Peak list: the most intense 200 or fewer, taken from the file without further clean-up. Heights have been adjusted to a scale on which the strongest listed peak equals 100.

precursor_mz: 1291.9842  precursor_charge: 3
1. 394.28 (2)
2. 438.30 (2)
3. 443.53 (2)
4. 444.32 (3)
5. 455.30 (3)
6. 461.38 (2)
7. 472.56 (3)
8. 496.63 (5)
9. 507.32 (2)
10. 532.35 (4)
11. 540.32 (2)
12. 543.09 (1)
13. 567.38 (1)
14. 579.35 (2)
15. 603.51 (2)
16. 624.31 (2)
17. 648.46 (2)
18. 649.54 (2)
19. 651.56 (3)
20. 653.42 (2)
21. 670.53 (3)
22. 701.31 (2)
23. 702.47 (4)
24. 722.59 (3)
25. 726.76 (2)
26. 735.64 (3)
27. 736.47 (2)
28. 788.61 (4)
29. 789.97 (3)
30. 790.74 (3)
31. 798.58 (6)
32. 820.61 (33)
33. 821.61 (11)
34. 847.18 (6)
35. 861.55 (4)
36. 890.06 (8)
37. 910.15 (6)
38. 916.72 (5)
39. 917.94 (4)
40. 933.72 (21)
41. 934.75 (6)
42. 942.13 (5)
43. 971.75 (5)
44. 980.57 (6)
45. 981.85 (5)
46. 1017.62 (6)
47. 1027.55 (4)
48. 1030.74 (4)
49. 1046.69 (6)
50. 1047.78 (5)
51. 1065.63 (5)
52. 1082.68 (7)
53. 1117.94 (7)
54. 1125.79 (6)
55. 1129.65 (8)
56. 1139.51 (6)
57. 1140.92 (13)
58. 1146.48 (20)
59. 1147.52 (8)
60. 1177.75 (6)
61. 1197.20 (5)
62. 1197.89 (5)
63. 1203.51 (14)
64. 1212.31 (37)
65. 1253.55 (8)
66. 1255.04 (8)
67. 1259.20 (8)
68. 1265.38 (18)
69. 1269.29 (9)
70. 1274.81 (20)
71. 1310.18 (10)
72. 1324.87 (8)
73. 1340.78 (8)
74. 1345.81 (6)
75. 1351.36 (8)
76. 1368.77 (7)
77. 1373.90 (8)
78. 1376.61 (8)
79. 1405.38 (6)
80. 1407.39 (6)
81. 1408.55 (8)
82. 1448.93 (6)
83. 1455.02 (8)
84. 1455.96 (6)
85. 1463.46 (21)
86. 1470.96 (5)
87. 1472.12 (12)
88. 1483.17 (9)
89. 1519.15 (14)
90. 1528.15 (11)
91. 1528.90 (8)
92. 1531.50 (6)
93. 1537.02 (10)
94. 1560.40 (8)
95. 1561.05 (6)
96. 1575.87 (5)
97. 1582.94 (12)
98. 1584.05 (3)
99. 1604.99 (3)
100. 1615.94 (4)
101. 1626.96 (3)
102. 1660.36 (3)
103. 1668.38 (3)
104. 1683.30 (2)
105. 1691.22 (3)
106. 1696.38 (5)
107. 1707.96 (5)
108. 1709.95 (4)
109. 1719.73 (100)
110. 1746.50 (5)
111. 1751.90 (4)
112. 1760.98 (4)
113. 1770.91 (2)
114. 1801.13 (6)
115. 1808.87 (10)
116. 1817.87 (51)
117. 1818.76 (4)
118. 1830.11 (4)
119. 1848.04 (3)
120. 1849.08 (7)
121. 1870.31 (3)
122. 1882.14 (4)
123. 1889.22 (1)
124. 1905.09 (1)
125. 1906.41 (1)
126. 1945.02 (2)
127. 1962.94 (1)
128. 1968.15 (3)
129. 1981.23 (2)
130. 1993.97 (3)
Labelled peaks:
820.61 → y8
933.72 → y9
1146.48 → y32^3
1519.15 → b28-18^2 or b28-17^2
821.61 → y8+i
1528.15 → b28^2
1253.55 → b11
1324.87 → y12
1046.69 → y10
934.75 → y9+i
1139.51 → b10
1531.50 → y29^2
1177.75 → y11
1047.78 → y10+i
1604.99 → y30^2
624.31 → y6
438.30 → b4
567.38 → y5
Top candidate: QLPVPMM[+15.9949]NIVNGGSHSDAPIAFQEFMILPVGATTFK (50%); alternatively QLPVPM[+15.9949]MNIVNGGSHSDAPIAFQEFMILPVGATTFK (30%); alternatively QLPVPMMNIVNGGSHSDAPIAFQEFM[+15.9949]ILPVGATTFK (5%)
Too few site-determining ions to place the modification firmly.
Source protein: Enolase (eno, A6QF85); Precursor neutral mass: 3872.931 Da

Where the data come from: This sample is of Staphylococcus aureus subsp. aureus str. Newman origin. The sample: strain: Newman; material: cells; medium: chemically defined medium without methionine; treatment: methionine addition after methionine deprivation; dose: 10 mM methionine. Digestion: trypsin. Fragments were measured at unit resolution, so match them within 0.5 m/z.